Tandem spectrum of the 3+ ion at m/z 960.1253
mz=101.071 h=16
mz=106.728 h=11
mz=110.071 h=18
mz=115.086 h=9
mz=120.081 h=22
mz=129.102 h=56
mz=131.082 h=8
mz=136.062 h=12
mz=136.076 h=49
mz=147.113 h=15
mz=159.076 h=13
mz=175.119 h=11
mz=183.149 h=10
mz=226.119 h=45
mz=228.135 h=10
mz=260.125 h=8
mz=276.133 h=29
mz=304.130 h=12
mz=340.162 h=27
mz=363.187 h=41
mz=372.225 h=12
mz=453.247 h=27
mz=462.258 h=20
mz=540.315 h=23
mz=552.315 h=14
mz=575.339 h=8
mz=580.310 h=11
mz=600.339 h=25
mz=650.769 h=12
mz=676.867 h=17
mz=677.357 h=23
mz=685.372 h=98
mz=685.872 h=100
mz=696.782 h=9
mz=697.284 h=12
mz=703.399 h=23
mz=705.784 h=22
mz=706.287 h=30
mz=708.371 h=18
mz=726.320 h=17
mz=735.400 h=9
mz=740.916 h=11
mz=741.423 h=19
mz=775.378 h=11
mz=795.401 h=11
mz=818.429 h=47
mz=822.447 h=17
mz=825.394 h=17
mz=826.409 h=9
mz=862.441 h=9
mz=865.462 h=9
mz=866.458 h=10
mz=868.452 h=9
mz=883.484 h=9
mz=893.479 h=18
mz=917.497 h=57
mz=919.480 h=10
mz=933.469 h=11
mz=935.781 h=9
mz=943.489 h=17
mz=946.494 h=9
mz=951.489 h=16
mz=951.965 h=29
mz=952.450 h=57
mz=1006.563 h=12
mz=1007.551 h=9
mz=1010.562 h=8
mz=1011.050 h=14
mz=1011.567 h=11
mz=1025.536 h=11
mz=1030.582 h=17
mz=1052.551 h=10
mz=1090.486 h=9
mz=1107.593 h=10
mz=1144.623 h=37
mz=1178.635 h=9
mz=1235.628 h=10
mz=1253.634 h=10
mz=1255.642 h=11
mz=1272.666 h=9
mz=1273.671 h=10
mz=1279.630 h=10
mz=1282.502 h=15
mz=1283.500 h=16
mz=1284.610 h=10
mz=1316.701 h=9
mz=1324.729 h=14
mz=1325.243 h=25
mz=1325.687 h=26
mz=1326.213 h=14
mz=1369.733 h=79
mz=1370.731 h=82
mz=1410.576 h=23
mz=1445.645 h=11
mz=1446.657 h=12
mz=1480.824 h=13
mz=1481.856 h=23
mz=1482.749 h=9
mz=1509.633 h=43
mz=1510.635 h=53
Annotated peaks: 147.113 -> y1 +K; 363.187 -> y3 +SE; 462.258 -> y4 +V; 575.339 -> y5 +I; 703.399 -> y6 +Q; 818.429 -> y7 +D; 917.497 -> y8 +V; 1030.582 -> y9 +L; 1144.623 -> y10 +N; 1272.666 -> y11 +Q; 1369.733 -> y12 +P; 685.372 -> y12 2+; 159.076 -> b2 +AS; 1282.502 -> b11; 1410.576 -> b12 +Q; 705.784 -> b12 2+; 1509.633 -> b13 +V; 129.102 -> y1-H2O; 1255.642 -> y11-NH3; 304.130 -> b3-H2O; 696.782 -> b12-H2O 2+; 131.082 -> a2; 340.162 -> internal PQN; 453.247 -> internal QVPQ; 552.315 -> internal PQNLV; 726.320 -> internal PSHFEQ; 101.071 -> immonium Q; 110.071 -> immonium H; 120.081 -> immonium F; 136.076 -> immonium Y; 685.872 -> y12 2+ isotope; 697.284 -> b12-H2O 2+ isotope; 706.287 -> b12 2+ isotope; 1273.671 -> y11 isotope; 1283.500 -> b11 isotope; 1370.731 -> y12 isotope; 1510.635 -> b13 isotope
Interpretation: ASYSM[Oxidation]EPSHFEQVPQNLVDQIVSEK
ID confidence: high
PTMs: oxidation on M5 | Formula: C125H192N32O44S | Monoisotopic mass: 2877.3491 Da | Precursor mass error: +1.7 ppm | Matched intensity: 56% | Protein's organism: Akkermansia muciniphila

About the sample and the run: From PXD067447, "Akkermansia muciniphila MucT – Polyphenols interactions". The material is from Akkermansia muciniphila ATCC BAA-835. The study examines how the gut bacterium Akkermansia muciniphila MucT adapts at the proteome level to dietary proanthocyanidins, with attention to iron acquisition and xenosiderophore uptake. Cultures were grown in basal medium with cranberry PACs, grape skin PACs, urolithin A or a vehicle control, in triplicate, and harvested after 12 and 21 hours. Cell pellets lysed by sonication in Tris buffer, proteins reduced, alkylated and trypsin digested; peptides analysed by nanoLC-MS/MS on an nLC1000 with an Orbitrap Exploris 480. The sample: strain: MucT (ATCC BAA-835); material: cells; medium: basal medium; treatment: vehicle control; time: 12 h. Proteins were digested with trypsin. Tandem mass spectra were obtained on Orbitrap Exploris 480 by means of HCD fragmentation.